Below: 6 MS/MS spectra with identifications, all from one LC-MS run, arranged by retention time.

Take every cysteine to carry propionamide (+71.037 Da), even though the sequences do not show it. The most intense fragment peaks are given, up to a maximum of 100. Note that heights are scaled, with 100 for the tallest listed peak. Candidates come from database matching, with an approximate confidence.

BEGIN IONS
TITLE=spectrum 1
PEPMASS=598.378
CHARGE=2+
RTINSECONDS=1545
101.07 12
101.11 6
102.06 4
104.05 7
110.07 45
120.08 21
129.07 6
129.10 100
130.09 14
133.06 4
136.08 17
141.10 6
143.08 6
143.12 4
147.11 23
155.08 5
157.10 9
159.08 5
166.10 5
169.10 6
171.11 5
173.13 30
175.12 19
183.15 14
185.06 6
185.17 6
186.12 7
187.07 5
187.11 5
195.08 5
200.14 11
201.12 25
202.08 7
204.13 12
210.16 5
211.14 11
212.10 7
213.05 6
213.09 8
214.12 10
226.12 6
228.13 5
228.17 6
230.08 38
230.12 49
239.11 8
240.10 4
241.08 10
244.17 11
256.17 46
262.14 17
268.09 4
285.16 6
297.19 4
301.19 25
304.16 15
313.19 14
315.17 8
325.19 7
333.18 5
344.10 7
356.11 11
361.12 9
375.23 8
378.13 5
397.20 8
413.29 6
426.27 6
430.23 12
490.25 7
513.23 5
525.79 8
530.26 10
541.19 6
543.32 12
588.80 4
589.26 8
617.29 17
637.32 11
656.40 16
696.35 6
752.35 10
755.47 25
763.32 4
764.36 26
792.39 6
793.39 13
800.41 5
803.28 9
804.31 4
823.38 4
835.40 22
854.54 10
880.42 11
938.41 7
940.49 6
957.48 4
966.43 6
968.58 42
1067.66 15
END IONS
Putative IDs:
1. KVNVVIIEGPK - 90%
Intensity explained: 28%; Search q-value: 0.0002; Precursor neutral mass: 1194.741 Da
Peak assignments: 101.11 [a(1)], 102.06 [immonium E], 129.10 [y(1)-18], 130.09 [y(1)-17], 147.11 [y(1)], 210.16 [b(2)-18], 211.14 [b(2)-17], 228.17 [b(2)], 244.17 [y(2)], 301.19 [y(3)], 325.19 [b(3)-17], 430.23 [y(4)], 543.32 [y(5)], 656.40 [y(6)], 755.47 [y(7)], 854.54 [y(8)], 968.58 [y(9)], 1067.66 [y(10)]
Likely interfering peptide: QEDADFDIDK, charge 2, m/z 598.26; its peaks: 262.14 [y(2)], 375.23 [y(3)], 490.25 [y(4)], 637.32 [y(5)], 752.35 [y(6)], 823.38 [y(7)]

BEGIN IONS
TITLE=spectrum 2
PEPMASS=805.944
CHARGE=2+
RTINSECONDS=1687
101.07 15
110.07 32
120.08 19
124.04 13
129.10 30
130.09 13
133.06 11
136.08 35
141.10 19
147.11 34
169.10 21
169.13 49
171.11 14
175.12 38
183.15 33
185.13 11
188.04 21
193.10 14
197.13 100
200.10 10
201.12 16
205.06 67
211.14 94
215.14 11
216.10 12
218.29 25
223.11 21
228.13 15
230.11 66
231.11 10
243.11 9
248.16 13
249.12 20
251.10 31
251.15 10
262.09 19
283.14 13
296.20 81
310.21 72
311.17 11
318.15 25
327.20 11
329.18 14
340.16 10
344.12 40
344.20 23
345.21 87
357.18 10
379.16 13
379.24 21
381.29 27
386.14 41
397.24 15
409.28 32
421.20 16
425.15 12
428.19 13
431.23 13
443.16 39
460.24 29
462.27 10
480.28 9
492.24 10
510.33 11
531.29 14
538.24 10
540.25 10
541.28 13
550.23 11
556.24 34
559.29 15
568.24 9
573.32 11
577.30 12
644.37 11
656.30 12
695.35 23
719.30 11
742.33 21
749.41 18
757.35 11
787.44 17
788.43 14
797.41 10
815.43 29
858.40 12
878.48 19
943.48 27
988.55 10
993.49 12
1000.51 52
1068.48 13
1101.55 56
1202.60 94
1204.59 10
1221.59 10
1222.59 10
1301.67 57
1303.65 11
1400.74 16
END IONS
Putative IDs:
1. IPVVTTGGAGGQIDPTK - 99%
Intensity explained: 42%; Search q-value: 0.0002; Precursor neutral mass: 1609.873 Da
Peak assignments: 101.07 [immonium Q], 129.10 [y(1)-18], 130.09 [y(1)-17], 147.11 [y(1)], 183.15 [a(2)], 211.14 [b(2)], 216.10 [internal-TGG], 243.11 [internal-GGQ], 248.16 [y(2)], 296.20 [internal-PVV], 310.21 [b(3)], 327.20 [y(3)-18], 345.21 [y(3)], 357.18 [internal-QID], 381.29 [a(4)], 397.24 [internal-PVVT], 409.28 [b(4)], 460.24 [y(4)], 492.24 [y(11)-17^2+], 510.33 [b(5)], 573.32 [y(5)], 749.41 [y(16)^2+], 815.43 [y(8)], 943.48 [y(10)], 1000.51 [y(11)], 1101.55 [y(12)], 1202.60 [y(13)], 1301.67 [y(14)], 1400.74 [y(15)]

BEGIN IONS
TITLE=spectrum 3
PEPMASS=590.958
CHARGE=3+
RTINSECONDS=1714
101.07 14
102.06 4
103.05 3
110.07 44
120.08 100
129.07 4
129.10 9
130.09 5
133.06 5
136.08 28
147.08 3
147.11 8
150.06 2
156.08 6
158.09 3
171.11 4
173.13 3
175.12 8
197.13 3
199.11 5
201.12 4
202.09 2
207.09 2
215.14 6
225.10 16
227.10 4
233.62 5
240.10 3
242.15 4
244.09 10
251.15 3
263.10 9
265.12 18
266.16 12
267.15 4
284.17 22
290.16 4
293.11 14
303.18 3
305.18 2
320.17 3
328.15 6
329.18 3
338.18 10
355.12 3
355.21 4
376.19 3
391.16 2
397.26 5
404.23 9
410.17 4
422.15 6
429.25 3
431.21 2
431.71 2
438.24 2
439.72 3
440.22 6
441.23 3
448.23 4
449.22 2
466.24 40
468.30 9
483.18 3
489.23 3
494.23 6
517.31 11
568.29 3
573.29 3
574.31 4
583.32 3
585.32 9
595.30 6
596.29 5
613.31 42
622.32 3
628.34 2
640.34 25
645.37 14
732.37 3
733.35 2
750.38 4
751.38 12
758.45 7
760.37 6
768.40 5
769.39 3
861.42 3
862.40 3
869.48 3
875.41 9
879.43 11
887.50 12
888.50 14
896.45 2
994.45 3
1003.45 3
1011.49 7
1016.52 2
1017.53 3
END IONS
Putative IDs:
1. HSIQFFDQQGDALHK - 99%
Intensity explained: 63%; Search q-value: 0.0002; Precursor neutral mass: 1769.852 Da
Peak assignments: 101.07 [immonium Q], 110.07 [immonium H], 120.08 [immonium F], 129.10 [y(1)-18], 130.09 [y(1)-17], 147.11 [y(1)], 173.13 [internal-SI-28], 201.12 [internal-SI], 207.09 [b(2)-18], 225.10 [b(2)], 233.62 [b(4)^2+], 242.15 [internal-IQ], 244.09 [internal-DQ], 251.15 [internal-LH], 263.10 [internal-FD], 266.16 [y(2)-18], 267.15 [y(2)-17], 284.17 [y(2)], 320.17 [b(3)-18], 329.18 [internal-SIQ], 338.18 [b(3)], 376.19 [y(7)-17^2+], 391.16 [internal-FDQ], 397.26 [y(3)], 410.17 [internal-FFD], 439.72 [y(8)-18^2+], 440.22 [y(8)-17^2+], 448.23 [b(4)-18], 449.22 [b(4)-17], 466.24 [b(4)], 468.30 [y(4)], 583.32 [y(5)], 585.32 [a(5)], 595.30 [b(5)-18], 596.29 [b(5)-17], 613.31 [b(5)], 640.34 [y(6)], 751.38 [y(7)-17], 768.40 [y(7)], 875.41 [b(7)], 879.43 [y(8)-17], 1003.45 [b(8)], 1011.49 [y(9)]
Likely interfering peptide: YEELQITAGR, charge 2, m/z 590.31; its peaks: 175.12 [y(1)], 293.11 [b(2)], 303.18 [y(3)], 404.23 [y(4)], 422.15 [b(3)], 517.31 [y(5)], 645.37 [y(6)], 758.45 [y(7)], 887.50 [y(8)]

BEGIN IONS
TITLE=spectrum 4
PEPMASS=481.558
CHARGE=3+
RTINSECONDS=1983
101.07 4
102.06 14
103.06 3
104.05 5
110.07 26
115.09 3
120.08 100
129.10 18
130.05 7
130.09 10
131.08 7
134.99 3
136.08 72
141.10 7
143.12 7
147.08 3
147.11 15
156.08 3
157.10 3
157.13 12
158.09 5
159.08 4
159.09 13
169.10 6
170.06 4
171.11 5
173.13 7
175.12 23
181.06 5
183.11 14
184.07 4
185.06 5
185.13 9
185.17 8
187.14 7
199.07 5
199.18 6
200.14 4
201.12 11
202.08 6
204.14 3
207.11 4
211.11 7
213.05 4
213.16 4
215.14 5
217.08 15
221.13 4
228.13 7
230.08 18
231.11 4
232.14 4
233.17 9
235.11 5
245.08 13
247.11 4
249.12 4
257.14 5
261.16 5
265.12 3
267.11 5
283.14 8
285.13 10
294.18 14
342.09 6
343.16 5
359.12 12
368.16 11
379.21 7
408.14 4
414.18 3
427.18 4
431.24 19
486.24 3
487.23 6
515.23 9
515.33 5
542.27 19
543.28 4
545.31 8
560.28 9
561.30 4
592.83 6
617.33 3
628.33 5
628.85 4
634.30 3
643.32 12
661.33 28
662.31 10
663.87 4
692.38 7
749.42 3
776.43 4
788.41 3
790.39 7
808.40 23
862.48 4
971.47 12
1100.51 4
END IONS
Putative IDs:
1. LNDEYFTEHFK - 99%
Intensity explained: 59%; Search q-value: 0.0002; Precursor neutral mass: 1441.652 Da
Peak assignments: 102.06 [immonium E], 110.07 [immonium H], 120.08 [immonium F], 129.10 [y(1)-18], 130.09 [y(1)-17], 136.08 [immonium Y], 147.11 [y(1)], 200.14 [a(2)], 202.08 [internal-ND-28], 211.11 [b(2)-17], 217.08 [internal-DE-28], 221.13 [internal-FT-28], 228.13 [b(2)], 230.08 [internal-ND], 231.11 [internal-FT-18], 245.08 [internal-DE], 249.12 [internal-FT], 257.14 [internal-HF-28], 285.13 [internal-HF], 294.18 [y(2)], 343.16 [b(3)], 359.12 [internal-NDE], 368.16 [internal-TEH], 408.14 [internal-DEY], 414.18 [internal-EHF], 431.24 [y(3)], 515.23 [internal-FTEH], 542.27 [y(4)-18], 560.28 [y(4)], 643.32 [y(5)-18], 661.33 [y(5)], 790.39 [y(6)-18], 808.40 [y(6)], 971.47 [y(7)], 1100.51 [y(8)]

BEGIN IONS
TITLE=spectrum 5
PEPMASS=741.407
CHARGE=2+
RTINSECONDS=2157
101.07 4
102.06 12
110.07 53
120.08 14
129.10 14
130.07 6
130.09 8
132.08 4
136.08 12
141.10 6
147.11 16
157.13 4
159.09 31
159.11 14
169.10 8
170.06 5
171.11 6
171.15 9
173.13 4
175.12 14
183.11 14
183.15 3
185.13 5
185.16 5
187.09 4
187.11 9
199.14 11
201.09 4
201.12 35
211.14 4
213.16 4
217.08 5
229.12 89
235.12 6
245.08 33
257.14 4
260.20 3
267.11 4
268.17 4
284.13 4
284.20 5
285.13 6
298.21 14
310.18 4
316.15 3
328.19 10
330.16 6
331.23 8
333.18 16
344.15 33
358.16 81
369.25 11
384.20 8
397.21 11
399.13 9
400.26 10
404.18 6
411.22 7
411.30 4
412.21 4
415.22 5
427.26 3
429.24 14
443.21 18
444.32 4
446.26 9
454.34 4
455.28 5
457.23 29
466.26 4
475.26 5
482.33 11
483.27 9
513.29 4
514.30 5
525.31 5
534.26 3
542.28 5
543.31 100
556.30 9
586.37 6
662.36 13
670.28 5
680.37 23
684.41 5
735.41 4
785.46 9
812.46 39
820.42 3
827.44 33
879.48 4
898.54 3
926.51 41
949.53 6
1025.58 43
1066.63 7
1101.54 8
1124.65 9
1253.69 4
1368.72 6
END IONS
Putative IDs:
1. IDEVVVFHPLGEK - 99%
Intensity explained: 70%; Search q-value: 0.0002; Precursor neutral mass: 1480.799 Da
Peak assignments: 102.06 [immonium E], 110.07 [immonium H], 120.08 [immonium F], 129.10 [y(1)-18], 130.09 [y(1)-17], 147.11 [y(1)], 171.11 [internal-LG], 171.15 [internal-VV-28], 183.15 [internal-PL-28], 199.14 [internal-VV], 201.12 [a(2)], 211.14 [internal-PL], 217.08 [internal-DE-28], 229.12 [b(2)], 235.12 [internal-HP], 245.08 [internal-DE], 257.14 [internal-FH-28], 268.17 [internal-PLG], 285.13 [internal-FH], 298.21 [internal-VVV], 310.18 [internal-EVV-18], 316.15 [y(3)-17], 328.19 [internal-EVV], 333.18 [y(3)], 344.15 [internal-DEV], 358.16 [b(3)], 384.20 [internal-VFH], 397.21 [internal-PLGE], 427.26 [internal-EVVV], 429.24 [y(4)-17], 443.21 [internal-DEVV], 446.26 [y(4)], 457.23 [b(4)], 483.27 [internal-VVFH], 513.29 [y(9)^2+], 525.31 [y(5)-18], 543.31 [y(5)], 556.30 [b(5)], 662.36 [y(6)-18], 680.37 [y(6)], 827.44 [y(7)], 926.51 [y(8)], 1025.58 [y(9)], 1124.65 [y(10)], 1253.69 [y(11)], 1368.72 [y(12)]

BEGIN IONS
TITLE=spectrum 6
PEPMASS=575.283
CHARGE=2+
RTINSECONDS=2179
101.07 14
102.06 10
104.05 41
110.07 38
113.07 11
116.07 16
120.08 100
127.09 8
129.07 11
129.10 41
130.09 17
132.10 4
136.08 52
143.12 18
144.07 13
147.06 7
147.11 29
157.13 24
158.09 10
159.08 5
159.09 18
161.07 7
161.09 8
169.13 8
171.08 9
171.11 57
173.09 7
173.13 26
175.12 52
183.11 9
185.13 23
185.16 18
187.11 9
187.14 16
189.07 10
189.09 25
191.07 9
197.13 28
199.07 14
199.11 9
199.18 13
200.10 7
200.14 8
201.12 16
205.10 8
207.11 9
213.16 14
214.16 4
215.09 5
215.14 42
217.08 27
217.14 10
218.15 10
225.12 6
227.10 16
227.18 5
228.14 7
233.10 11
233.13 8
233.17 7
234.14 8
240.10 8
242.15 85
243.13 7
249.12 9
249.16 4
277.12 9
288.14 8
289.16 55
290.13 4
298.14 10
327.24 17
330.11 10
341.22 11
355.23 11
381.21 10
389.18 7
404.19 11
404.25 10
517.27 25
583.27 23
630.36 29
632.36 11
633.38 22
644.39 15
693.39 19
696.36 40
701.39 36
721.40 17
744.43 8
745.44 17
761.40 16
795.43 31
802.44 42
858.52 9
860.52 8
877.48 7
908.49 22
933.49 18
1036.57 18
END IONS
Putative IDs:
1. DTMTALLDNR - 99%
Intensity explained: 22%; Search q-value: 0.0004; Precursor neutral mass: 1148.551 Da
Peak assignments: 104.05 [immonium M], 158.09 [y(1)-17], 175.12 [y(1)], 189.09 [a(2)], 199.07 [b(2)-18], 217.08 [b(2)], 289.16 [y(2)], 330.11 [b(3)-18], 404.19 [y(3)], 517.27 [y(4)], 630.36 [y(5)], 701.39 [y(6)], 802.44 [y(7)], 933.49 [y(8)]

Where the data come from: The proteins were cleaved with trypsin. Measured on Q Exactive.